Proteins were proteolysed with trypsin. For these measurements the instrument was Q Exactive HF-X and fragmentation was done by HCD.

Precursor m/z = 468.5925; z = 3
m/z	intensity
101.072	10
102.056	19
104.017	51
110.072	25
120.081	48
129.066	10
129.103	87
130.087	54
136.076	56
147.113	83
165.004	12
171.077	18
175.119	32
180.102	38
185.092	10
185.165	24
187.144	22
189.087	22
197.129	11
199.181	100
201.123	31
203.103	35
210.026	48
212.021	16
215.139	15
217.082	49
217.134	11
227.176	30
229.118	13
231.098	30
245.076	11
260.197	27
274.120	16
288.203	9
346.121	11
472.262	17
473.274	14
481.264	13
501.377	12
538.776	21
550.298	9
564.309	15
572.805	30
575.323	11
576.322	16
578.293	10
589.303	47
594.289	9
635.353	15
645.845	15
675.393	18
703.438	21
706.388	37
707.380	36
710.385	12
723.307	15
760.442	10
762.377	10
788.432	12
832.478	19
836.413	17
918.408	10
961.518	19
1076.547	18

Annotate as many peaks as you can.
147.113 y1 +K, 260.197 y2 +L, 187.144 y3++ +I, 501.377 y4 +K, 703.438 y6 +SD, 832.478 y7 +E, 961.518 y8 +E, 481.264 y8++, 1076.547 y9 +D, 538.776 y9++, 589.303 y10++ +T, 645.845 y11++ +L, 227.176 b2 +IL, 129.103 y1-H2O, 130.087 y1-NH3, 472.262 y8-H2O++, 199.181 a2, 102.056 immonium E

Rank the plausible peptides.
ILTDEESDKILK (prob. 0.99)